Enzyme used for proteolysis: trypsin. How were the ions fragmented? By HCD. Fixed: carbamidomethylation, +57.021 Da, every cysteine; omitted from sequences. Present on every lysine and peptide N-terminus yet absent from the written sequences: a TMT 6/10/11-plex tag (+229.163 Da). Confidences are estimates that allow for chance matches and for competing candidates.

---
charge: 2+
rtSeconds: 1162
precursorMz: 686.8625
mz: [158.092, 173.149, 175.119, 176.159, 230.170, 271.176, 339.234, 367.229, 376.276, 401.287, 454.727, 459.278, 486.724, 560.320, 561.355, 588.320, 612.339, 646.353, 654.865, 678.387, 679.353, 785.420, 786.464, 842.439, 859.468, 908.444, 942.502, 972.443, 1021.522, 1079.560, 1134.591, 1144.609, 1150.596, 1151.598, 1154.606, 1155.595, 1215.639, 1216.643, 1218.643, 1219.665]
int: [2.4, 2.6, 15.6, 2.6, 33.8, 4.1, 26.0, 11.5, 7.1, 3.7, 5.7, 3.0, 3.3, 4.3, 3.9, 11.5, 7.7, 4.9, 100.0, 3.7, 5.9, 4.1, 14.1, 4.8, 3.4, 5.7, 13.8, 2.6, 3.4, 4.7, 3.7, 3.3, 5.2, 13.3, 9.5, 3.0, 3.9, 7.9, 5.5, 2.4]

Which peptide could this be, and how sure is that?
1. HM[Oxidation]QNSEIIR (98%)

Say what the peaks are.
158.092 -> y1-NH3 | 175.119 -> y1 | 230.170 -> cleaved tag | 271.176 -> y2-NH3 | 339.234 -> a1 | 367.229 -> b1 | 401.287 -> y3 | 486.724 -> b6²⁺ | 654.865 -> parent-CH4SO²⁺ | 842.439 -> y7-NH3 | 859.468 -> y7 | 908.444 -> b6-CH4SO | 942.502 -> y8-CH4SO | 972.443 -> b6 | 1021.522 -> b7-CH4SO
Likely interfering peptide: GTAEPQGQK (2+), giving 376.276 -> y1 | 459.278 -> b3 | 561.355 -> y3 | 588.320 -> b4 | 786.464 -> y5